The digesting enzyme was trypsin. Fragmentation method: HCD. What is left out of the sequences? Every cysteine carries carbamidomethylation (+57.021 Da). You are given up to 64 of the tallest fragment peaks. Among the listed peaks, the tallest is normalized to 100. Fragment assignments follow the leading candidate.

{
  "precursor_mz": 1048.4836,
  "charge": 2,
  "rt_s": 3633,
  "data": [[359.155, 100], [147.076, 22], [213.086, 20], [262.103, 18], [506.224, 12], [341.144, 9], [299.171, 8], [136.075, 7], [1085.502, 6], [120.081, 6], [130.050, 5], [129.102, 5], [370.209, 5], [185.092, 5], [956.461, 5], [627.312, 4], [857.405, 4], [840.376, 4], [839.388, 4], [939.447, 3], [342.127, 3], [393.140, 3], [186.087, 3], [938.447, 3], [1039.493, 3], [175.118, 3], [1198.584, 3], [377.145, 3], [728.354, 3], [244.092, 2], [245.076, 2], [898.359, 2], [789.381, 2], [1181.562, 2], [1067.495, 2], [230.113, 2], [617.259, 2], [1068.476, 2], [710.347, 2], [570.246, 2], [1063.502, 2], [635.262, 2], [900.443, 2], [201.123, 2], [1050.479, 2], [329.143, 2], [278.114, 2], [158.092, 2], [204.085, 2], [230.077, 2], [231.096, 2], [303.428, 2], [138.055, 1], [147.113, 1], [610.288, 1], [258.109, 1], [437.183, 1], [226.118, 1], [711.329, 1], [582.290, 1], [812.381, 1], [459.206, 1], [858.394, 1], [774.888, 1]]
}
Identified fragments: y1+ +Q (147.076), y2+ +D (262.103), y3+ +P (359.155), y4+ +F (506.224), y7+ +YND (898.359), b2+ +NA (186.087), b3+ +L (299.171), b4+ +A (370.209), b6+ +QE (627.312), b7+ +T (728.354), b8+ +E (857.405), b9+ +V (956.461), b10+ +E (1085.502), b11+ +L (1198.584), y1-NH3+ (130.050), y2-H2O+ (244.092), y2-NH3+ (245.076), y3-H2O+ (341.144), y3-NH3+ (342.127), b6-NH3+ (610.288), b7-H2O+ (710.347), b7-NH3+ (711.329), b8-H2O+ (839.388), b8-NH3+ (840.376), b9-H2O+ (938.447), b9-NH3+ (939.447), b10-H2O+ (1067.495), b10-NH3+ (1068.476), b11-NH3+ (1181.562), a2+ (158.092), int(PD-CO) (185.092), int(PD) (213.086), int(ND) (230.077), int(QE-CO) (230.113), int(ET) (231.096), int(QE) (258.109), int(YN) (278.114), int(AQE) (329.143), int(NDF) (377.145), int(YND) (393.140), int(ETEV) (459.206), Imm-F (120.081), Imm-Y (136.075)
Proposed peptides:
1) NALAQETEVELYNDFPDQ - highly likely, 90%
Theoretical neutral mass: 2094.9382 Da | Precursor error: +6.9 ppm | Matched intensity: 88% | Bonds covered: 13 of 17 | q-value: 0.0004 | Cleavage: one end was not made by the enzyme